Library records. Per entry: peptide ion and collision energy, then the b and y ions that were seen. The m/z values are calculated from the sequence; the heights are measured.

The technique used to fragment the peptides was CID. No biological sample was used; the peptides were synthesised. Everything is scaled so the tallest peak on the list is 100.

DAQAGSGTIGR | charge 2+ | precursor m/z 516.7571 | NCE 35
647.347 / 100.0% "y7"
718.384 / 55.0% "y8"
503.294 / 44.0% "y5"
423.725 / 43.0% "y9^2+"
386.167 / 41.0% "b4"
315.130 / 24.0% "b3"
590.326 / 22.0% "y6"
443.188 / 20.0% "b5"
175.119 / 16.0% "y1"
232.140 / 15.0% "y2"
345.224 / 13.0% "y3"
187.071 / 10.0% "b2"
446.272 / 10.0% "y4"
459.244 / 10.0% "y10^2+"
688.290 / 10.0% "b8"
530.221 / 7.0% "b6"
801.374 / 7.0% "b9"
858.395 / 6.0% "b10"
587.242 / 5.0% "b7"
359.696 / 4.0% "y8^2+"
846.443 / 4.0% "y9"
324.177 / 3.0% "y7^2+"

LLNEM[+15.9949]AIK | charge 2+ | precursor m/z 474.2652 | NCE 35
721.355 / 100.0% "y6"
227.175 / 21.0% "b2"
801.417 / 11.0% "b7"
607.312 / 7.0% "y5"
834.439 / 6.0% "y7"
417.723 / 4.0% "y7^2+"
147.113 / 3.0% "y1"
361.181 / 3.0% "y6^2+"
688.333 / 3.0% "b6"
260.197 / 2.0% "y2"
331.234 / 2.0% "y3"
341.218 / 2.0% "b3"

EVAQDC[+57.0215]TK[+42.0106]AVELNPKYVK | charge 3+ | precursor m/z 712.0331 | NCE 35
853.943 / 100.0% "y14^2+"
953.491 / 44.0% "y16^2+"
796.429 / 22.0% "y13^2+"
917.972 / 20.0% "y15^2+"
703.272 / 8.0% "b6"
495.785 / 6.0% "y8^2+"
665.890 / 6.0% "y11^2+"
580.837 / 5.0% "y10^2+"
545.319 / 3.0% "y9^2+"
634.392 / 3.0% "y5"
861.519 / 2.0% "y7"
229.118 / 1.0% "b2"
300.155 / 1.0% "b3"
431.263 / 1.0% "y7^2+"
716.414 / 1.0% "y12^2+"
804.319 / 1.0% "b7"
944.959 / 1.0% "b16^2+"
990.562 / 1.0% "y8"
994.493 / 1.0% "b17^2+"

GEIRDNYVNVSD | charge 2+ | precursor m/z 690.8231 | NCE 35
580.788 / 100.0% "b10^2+"
624.304 / 62.0% "b11^2+"
947.458 / 41.0% "b8"
531.254 / 32.0% "b9^2+"
1160.569 / 31.0% "b10"
1061.501 / 24.0% "b9"
662.312 / 17.0% "y11^2+"
848.390 / 13.0% "b7"
533.257 / 11.0% "y5"
434.188 / 10.0% "y4"
571.283 / 10.0% "b5"
221.077 / 9.0% "y2"
320.145 / 4.0% "y3"
597.791 / 4.0% "y10^2+"
456.257 / 3.0% "b4"
541.249 / 3.0% "y9^2+"
810.363 / 3.0% "y7"
343.167 / 2.0% "b6^2+"
424.698 / 2.0% "b7^2+"
474.233 / 2.0% "b8^2+"
300.155 / 1.0% "b3"
925.390 / 1.0% "y8"
1081.491 / 1.0% "y9"

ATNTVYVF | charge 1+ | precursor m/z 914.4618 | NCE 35
749.383 / 100.0% "b7"
650.314 / 38.0% "b6"
487.251 / 30.4% "b5"
388.183 / 3.8% "b4"
527.286 / 2.5% "y4"
628.334 / 1.3% "y5"
742.377 / 1.3% "y6"

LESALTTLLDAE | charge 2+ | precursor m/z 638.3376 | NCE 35
1057.578 / 100.0% "b10"
615.335 / 97.1% "b6"
560.293 / 37.1% "y5"
514.287 / 34.3% "b5"
219.098 / 28.6% "y2"
661.340 / 25.7% "y6"
762.388 / 25.7% "y7"
447.209 / 20.0% "y4"
829.467 / 17.1% "b8"
330.166 / 14.3% "b3"
716.383 / 14.3% "b7"
942.551 / 14.3% "b9"
243.134 / 8.6% "b2"
334.124 / 8.6% "y3"
401.203 / 8.6% "b4"
946.509 / 8.6% "y9"
1128.615 / 8.6% "b11"
875.472 / 5.7% "y8"
1033.541 / 5.7% "y10"

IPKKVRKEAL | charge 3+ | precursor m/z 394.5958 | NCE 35
534.848 / 100.0% "y9^2+"
486.322 / 14.0% "y8^2+"
525.843 / 8.0% "b9^2+"
422.274 / 2.0% "y7^2+"
211.144 / 1.0% "b2"